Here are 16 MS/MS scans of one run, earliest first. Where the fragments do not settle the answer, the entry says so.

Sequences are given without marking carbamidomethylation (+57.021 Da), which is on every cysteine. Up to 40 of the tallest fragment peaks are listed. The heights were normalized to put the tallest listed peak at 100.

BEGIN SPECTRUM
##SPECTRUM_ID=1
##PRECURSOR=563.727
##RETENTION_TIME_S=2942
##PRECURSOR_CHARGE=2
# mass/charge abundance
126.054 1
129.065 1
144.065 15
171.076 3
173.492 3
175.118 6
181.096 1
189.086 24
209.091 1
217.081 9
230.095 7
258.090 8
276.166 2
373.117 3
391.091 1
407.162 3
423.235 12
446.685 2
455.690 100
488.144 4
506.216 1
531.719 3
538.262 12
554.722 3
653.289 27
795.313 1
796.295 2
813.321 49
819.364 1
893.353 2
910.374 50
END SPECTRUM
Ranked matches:
#1 DTESSGCWGK	toss-up
Assignments:
910.374 → y8
455.690 → y8 2+
506.216 → y9 2+
217.081 → b2
893.353 → y8-NH3
446.685 → y8-H2O 2+
189.086 → a2
554.722 → parent-H2O 2+

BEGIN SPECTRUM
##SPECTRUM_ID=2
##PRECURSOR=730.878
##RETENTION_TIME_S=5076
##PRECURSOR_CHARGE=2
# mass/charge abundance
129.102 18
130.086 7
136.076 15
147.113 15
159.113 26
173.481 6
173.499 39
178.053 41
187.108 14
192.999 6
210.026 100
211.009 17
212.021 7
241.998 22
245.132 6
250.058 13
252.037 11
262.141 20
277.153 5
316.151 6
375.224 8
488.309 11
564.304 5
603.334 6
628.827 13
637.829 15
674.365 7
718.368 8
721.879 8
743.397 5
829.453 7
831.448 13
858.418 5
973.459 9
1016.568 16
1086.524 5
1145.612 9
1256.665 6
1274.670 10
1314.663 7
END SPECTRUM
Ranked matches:
#1 SVEEGKIDDILDK	near certain
Modified residues: none
Theoretical neutral mass: 1459.7406 Da
Bond coverage: 10 of 12
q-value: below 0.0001
Residues the ladder does not order: S1-V2, G5-K6
Assignments:
147.113 → y1
262.141 → y2
375.224 → y3
488.309 → y4
603.334 → y5
718.368 → y6
831.448 → y7
1016.568 → y9
1145.612 → y10
1274.670 → y11
637.829 → y11 2+
187.108 → b2
316.151 → b3
743.397 → b7
858.418 → b8
973.459 → b9
1086.524 → b10
1314.663 → b12
129.102 → y1-H2O
130.086 → y1-NH3
564.304 → y10-H2O 2+
628.827 → y11-H2O 2+
159.113 → a2
721.879 → parent-H2O 2+

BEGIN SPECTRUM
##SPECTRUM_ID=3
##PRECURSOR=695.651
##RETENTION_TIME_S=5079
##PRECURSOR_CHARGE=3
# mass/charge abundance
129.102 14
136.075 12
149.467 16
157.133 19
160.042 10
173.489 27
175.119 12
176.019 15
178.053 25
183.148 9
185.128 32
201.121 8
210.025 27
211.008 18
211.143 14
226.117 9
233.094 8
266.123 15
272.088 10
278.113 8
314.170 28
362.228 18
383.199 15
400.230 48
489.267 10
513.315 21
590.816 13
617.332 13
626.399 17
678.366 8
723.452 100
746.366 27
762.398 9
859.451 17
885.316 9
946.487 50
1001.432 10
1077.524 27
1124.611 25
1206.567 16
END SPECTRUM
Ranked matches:
#1 GPAGNDDEESSDSTPLLPGAR	very likely
Modified residues: none
Theoretical neutral mass: 2083.9294 Da
Bond coverage: 7 of 20
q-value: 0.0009
Residues the ladder does not order: G1-A3, G4-E9, S10-T14, P18-A20
Assignments:
175.119 → y1
400.230 → y4
513.315 → y5
626.399 → y6
723.452 → y7
362.228 → y7 2+
226.117 → b3
885.316 → b9
383.199 → y4-NH3

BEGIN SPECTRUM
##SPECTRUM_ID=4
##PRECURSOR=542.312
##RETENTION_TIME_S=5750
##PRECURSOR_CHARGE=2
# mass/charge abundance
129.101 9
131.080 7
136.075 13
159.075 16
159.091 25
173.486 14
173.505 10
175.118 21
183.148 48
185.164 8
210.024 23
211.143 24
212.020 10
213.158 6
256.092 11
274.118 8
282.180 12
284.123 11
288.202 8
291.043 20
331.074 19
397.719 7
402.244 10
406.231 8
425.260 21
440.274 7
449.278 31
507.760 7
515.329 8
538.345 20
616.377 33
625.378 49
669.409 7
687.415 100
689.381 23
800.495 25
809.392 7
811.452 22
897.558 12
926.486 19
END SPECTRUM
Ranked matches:
#1 DAPIATLVQR	near certain
Modified residues: none
Theoretical neutral mass: 1082.6084 Da
Bond coverage: 7 of 9
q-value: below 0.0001
Residues the ladder does not order: D1-A2, V8-Q9
Assignments:
175.118 → y1
402.244 → y3
515.329 → y4
616.377 → y5
687.415 → y6
800.495 → y7
897.558 → y8
449.278 → y8 2+
284.123 → b3
669.409 → y6-H2O
440.274 → y8-H2O 2+
159.075 → a2
282.180 → int. API

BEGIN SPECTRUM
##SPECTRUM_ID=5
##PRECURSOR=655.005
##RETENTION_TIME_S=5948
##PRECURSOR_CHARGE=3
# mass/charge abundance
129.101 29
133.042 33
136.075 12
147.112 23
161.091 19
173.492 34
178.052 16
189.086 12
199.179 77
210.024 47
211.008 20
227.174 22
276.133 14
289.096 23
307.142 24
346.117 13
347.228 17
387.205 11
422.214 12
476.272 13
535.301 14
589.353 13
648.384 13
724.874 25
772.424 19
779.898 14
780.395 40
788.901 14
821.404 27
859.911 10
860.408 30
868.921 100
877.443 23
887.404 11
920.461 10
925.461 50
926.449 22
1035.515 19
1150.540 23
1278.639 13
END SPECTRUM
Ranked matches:
#1 ILCQGLKDSACQLESLK	near certain
Modified residues: only the fixed ones
Theoretical neutral mass: 1961.9914 Da
Bond coverage: 12 of 16
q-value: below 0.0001
Residues the ladder does not order: G5-L6, S9-A10, C11-Q12, S15-L16
Assignments:
147.112 → y1
347.228 → y3
476.272 → y4
589.353 → y5
877.443 → y7
1035.515 → y9
1150.540 → y10
1278.639 → y11
724.874 → y13 2+
788.901 → y14 2+
868.921 → y15 2+
925.461 → y16 2+
227.174 → b2
387.205 → b3
129.101 → y1-H2O
860.408 → y7-NH3
779.898 → y14-H2O 2+
780.395 → y14-NH3 2+
859.911 → y15-H2O 2+
199.179 → a2
289.096 → int. CQ
346.117 → int. CQG
133.042 → C(cam) immonium

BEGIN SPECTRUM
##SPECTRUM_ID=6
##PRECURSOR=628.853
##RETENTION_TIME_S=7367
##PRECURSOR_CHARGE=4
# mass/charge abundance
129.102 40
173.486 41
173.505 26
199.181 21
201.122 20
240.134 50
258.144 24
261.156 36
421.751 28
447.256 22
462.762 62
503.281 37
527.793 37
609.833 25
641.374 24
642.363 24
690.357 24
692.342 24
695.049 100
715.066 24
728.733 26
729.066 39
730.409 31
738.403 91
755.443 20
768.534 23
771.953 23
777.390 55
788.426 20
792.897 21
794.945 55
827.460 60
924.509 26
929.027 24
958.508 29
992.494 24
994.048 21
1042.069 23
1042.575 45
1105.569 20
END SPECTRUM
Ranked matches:
#1 GTVIIIANHGDRIDIPPGAVLENK	very likely
Modified residues: none
Theoretical neutral mass: 2511.3809 Da
Bond coverage: 8 of 23
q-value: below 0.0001
Residues the ladder does not order: G1-V3, A7-D14, G18-V20, L21-E22, N23-K24
Assignments:
261.156 → y2
503.281 → y4
730.409 → y7
827.460 → y8
924.509 → y9
462.762 → y9 2+
958.508 → y18 2+
258.144 → b3
738.403 → b14 2+
794.945 → b15 2+
129.102 → y1-H2O
788.426 → y15-H2O 2+
240.134 → b3-H2O

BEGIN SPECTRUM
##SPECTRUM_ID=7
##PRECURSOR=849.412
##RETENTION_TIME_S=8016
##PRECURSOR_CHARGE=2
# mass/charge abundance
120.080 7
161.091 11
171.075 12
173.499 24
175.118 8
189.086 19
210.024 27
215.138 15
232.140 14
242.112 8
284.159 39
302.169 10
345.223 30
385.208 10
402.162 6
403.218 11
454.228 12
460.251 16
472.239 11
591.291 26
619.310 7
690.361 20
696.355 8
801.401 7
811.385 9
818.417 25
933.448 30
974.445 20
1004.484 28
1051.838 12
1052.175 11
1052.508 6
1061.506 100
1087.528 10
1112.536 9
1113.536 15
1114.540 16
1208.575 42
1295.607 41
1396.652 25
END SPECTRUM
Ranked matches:
#1 STLTSFGADQVMDLGR	near certain
Modified residues: none
Theoretical neutral mass: 1696.8090 Da
Bond coverage: 14 of 15
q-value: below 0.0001
Residues the ladder does not order: S1-T2
Assignments:
175.118 → y1
232.140 → y2
345.223 → y3
460.251 → y4
591.291 → y5
690.361 → y6
818.417 → y7
933.448 → y8
1004.484 → y9
1061.506 → y10
1208.575 → y11
1295.607 → y12
1396.652 → y13
189.086 → b2
302.169 → b3
403.218 → b4
801.401 → y7-NH3
171.075 → b2-H2O
284.159 → b3-H2O
385.208 → b4-H2O
472.239 → b5-H2O
619.310 → b6-H2O
161.091 → a2
215.138 → int. TL
120.080 → F immonium
Probably co-isolated: TTGFGM(+15.99)IYDSLDYAK [z=2] - y6 696.355, y7 811.385, y8 974.445, y9 1087.528

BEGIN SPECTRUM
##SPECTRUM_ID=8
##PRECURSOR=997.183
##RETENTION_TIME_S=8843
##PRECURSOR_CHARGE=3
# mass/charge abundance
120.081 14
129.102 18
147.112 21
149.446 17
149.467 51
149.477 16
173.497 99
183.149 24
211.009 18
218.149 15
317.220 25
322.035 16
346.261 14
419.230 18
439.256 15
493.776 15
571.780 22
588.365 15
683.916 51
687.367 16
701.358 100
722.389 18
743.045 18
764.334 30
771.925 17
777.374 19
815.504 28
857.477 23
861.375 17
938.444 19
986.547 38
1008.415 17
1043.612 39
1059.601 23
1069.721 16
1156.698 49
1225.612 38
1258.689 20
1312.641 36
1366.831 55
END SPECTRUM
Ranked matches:
#1 RQVSTEPSSTSSSSSDPILDLNISLAVAK	very likely
Modified residues: none
Theoretical neutral mass: 2988.5251 Da
Bond coverage: 9 of 28
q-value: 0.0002
Residues the ladder does not order: R1-E6, P7-D16, P17-I18, D20-L21, N22-I23, S24-A26
Assignments:
147.112 → y1
218.149 → y2
317.220 → y3
588.365 → y6
815.504 → y8
1043.612 → y10
1156.698 → y11
1366.831 → y13
683.916 → y13 2+
701.358 → b6
129.102 → y1-H2O
571.780 → b11-H2O 2+
439.256 → int. DPIL

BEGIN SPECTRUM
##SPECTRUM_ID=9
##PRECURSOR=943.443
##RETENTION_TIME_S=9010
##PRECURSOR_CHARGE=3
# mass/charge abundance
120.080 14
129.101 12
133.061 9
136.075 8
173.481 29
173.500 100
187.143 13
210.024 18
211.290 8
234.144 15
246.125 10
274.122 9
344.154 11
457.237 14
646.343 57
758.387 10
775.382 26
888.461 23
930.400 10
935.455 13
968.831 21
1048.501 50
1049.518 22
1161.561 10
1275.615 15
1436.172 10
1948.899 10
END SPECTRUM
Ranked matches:
#1 NTQLDLMSKEDFMNICIEPDTVSK	very likely
Modified residues: only the fixed ones
Theoretical neutral mass: 2827.3078 Da
Bond coverage: 9 of 23
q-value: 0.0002
Residues the ladder does not order: N1-Q3, D5-M13, P19-V22, S23-K24
Assignments:
234.144 → y2
646.343 → y6
775.382 → y7
888.461 → y8
1048.501 → y9
1161.561 → y10
1275.615 → y11
344.154 → b3
457.237 → b4
129.101 → y1-H2O
246.125 → int. IC-CO
274.122 → int. IC
120.080 → F immonium

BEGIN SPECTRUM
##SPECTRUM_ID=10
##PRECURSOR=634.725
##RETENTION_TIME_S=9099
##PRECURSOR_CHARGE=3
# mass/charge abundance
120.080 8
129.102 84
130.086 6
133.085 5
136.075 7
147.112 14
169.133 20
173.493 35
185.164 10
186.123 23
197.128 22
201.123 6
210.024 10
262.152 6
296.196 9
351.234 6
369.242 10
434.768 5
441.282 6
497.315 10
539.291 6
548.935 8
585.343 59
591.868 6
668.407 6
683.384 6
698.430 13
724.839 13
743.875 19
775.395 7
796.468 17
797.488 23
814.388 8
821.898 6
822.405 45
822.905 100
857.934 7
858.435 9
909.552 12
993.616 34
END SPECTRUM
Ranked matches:
#1 LKLQGQQLPVVLPPIMK	very likely
Modified residues: none
Theoretical neutral mass: 1901.1536 Da
Bond coverage: 7 of 16
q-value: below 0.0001
Residues the ladder does not order: L1-Q6, P9-V10, P13-M16
Assignments:
147.112 → y1
585.343 → y5
698.430 → y6
797.488 → y7
993.616 → y9
497.315 → y9 2+
668.407 → b6
796.468 → b7
909.552 → b8
129.102 → y1-H2O
130.086 → y1-NH3
169.133 → b3-H2O 2+
296.196 → int. PVV

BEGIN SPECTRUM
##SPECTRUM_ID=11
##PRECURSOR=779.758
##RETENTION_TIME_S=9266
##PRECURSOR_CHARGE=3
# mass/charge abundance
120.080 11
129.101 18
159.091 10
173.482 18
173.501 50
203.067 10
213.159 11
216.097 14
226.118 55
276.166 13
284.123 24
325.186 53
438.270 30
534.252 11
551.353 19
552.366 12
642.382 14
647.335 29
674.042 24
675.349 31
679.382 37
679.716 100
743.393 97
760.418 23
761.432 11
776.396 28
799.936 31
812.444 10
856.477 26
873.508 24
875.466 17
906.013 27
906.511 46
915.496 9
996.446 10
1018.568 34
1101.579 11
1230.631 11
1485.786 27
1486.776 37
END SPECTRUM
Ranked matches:
#1 DSVPQVLLPEEEKLIIEETR	near certain
Modified residues: none
Theoretical neutral mass: 2336.2475 Da
Bond coverage: 11 of 19
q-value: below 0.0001
Residues the ladder does not order: D1-S2, P4-Q5, P9-K13, T19-R20
Assignments:
276.166 → y2
534.252 → y4
647.335 → y5
760.418 → y6
873.508 → y7
1485.786 → y12
743.393 → y12 2+
799.936 → y13 2+
856.477 → y14 2+
906.013 → y15 2+
1018.568 → y17 2+
679.382 → y17 3+
203.067 → b2
284.123 → b3-H2O
325.186 → int. VPQ
438.270 → int. PQVL
551.353 → int. PQVLL
906.511 → y15 2+ 13C

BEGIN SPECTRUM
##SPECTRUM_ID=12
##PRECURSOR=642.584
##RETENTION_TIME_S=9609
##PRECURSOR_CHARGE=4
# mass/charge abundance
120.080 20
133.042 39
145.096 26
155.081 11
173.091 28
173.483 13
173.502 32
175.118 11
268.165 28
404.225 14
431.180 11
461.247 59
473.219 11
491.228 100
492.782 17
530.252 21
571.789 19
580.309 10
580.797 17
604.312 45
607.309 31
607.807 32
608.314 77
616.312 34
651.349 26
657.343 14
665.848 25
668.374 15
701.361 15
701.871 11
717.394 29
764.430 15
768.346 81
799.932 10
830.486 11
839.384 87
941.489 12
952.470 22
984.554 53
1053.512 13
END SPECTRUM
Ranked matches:
#1 TAEEVKSTVNTAVALTLACFGTQR	near certain
Modified residues: only the fixed ones
Theoretical neutral mass: 2566.3061 Da
Bond coverage: 15 of 23
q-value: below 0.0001
Residues the ladder does not order: T1-A2, K6-T11, T22-Q23
Assignments:
175.118 → y1
404.225 → y3
461.247 → y4
608.314 → y5
768.346 → y6
839.384 → y7
952.470 → y8
1053.512 → y9
173.091 → b2
431.180 → b4
530.252 → b5
580.797 → b11 2+
616.312 → b12 2+
665.848 → b13 2+
701.361 → b14 2+
155.081 → b2-H2O
571.789 → b11-H2O 2+
607.309 → b12-H2O 2+
607.807 → b12-NH3 2+
657.343 → b13-NH3 2+
799.932 → b16-NH3 2+
145.096 → a2
120.080 → F immonium
133.042 → C(cam) immonium
Probably co-isolated: LGNAGIAALCPGLLLPSCK [z=3] - y4 491.228, y5 604.312, b8 668.374, y6 717.394, y7 830.486, b10 941.489, y9 984.554

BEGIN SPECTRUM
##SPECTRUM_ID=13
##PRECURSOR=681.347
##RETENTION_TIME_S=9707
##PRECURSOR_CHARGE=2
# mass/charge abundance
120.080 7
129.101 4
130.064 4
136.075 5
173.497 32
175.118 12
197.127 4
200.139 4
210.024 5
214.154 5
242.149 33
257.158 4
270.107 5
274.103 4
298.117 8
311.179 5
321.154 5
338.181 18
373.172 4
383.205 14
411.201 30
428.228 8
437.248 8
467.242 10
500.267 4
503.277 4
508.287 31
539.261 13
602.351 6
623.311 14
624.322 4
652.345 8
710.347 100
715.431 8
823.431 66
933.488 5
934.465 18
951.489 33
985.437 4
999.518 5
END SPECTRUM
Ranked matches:
#1 (-17.03)-QWIQISDAVYR	near certain
Modified residues: cyclisation to pyroglutamate on the N-terminus
Theoretical neutral mass: 1360.6776 Da
Bond coverage: 9 of 10
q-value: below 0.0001
Residues the ladder does not order: Q1-W2
Assignments:
175.118 → y1
338.181 → y2
437.248 → y3
508.287 → y4
623.311 → y5
710.347 → y6
823.431 → y7
951.489 → y8
298.117 → b2
411.201 → b3
539.261 → b4
652.345 → b5
321.154 → y2-NH3
933.488 → y8-H2O
934.465 → y8-NH3
467.242 → y8-H2O 2+
383.205 → a3
214.154 → int. IQ-CO
242.149 → int. IQ
274.103 → int. SDA
373.172 → int. SDAV
428.228 → int. WIQ
136.075 → Y immonium

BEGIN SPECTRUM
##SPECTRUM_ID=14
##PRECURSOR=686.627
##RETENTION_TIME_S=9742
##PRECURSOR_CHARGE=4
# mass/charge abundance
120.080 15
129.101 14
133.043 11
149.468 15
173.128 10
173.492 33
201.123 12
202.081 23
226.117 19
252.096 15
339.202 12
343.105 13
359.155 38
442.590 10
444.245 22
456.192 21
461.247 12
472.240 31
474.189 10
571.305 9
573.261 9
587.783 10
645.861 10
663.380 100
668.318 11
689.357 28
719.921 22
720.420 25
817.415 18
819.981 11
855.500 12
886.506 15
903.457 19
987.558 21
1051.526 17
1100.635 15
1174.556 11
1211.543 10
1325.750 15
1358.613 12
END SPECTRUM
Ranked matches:
#1 SNFSKPELMASLLPQLTGAENVLKR	very likely
Modified residues: none
Theoretical neutral mass: 2742.4738 Da
Bond coverage: 9 of 24
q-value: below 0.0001
Residues the ladder does not order: S1-N2, F3-L8, S11-L12, P14-Q15, G18-R25
Assignments:
886.506 → y8
987.558 → y9
1100.635 → y10
1325.750 → y12
663.380 → y12 2+
442.590 → y12 3+
719.921 → y13 2+
819.981 → y15 2+
855.500 → y16 2+
202.081 → b2
903.457 → b8
1174.556 → b11-H2O
587.783 → b11-H2O 2+
173.128 → int. SL-CO
201.123 → int. SL
226.117 → int. PQ
339.202 → int. LPQ
359.155 → int. TGAE
120.080 → F immonium
720.420 → y13 2+ 13C

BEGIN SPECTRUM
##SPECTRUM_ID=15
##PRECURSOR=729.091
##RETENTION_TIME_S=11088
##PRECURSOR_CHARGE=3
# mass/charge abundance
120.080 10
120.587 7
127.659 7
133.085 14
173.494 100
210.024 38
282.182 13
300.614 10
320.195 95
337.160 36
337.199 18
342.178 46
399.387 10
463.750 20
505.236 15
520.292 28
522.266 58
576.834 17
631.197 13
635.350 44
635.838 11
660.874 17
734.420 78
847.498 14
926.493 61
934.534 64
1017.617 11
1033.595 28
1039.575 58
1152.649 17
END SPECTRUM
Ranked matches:
#1 RTLLSPEEILVSIVIPYSR	very likely
Modified residues: none
Theoretical neutral mass: 2184.2518 Da
Bond coverage: 8 of 18
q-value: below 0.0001
Residues the ladder does not order: R1-E8, P16-R19
Assignments:
522.266 → y4
635.350 → y5
734.420 → y6
847.498 → y7
934.534 → y8
1033.595 → y9
926.493 → b8
463.750 → b8 2+
1039.575 → b9
520.292 → b9 2+
576.834 → b10 2+
505.236 → y4-NH3
660.874 → b12-H2O 2+

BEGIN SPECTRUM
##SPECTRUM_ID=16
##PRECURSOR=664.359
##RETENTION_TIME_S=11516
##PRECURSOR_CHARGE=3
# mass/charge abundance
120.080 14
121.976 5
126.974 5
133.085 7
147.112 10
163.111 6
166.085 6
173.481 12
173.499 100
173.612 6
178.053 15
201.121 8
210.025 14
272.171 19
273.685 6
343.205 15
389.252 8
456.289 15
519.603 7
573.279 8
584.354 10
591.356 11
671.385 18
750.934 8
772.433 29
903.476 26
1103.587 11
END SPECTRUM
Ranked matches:
#1 FGDAASLLLSLMTSQIAPR	very likely
Modified residues: none
Theoretical neutral mass: 1990.0557 Da
Bond coverage: 8 of 18
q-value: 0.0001
Residues the ladder does not order: F1-L9, S10-L11, P18-R19
Assignments:
272.171 → y2
343.205 → y3
456.289 → y4
584.354 → y5
671.385 → y6
772.433 → y7
903.476 → y8
1103.587 → y10
120.080 → F immonium

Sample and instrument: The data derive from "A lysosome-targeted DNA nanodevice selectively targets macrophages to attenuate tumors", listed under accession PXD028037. The sample was obtained from Mus musculus. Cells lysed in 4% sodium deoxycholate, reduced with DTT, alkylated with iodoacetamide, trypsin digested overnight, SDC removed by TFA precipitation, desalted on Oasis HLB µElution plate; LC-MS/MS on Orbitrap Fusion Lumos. The sample was digested using trypsin. MS2 spectra: HCD, acquired on Orbitrap Fusion Lumos.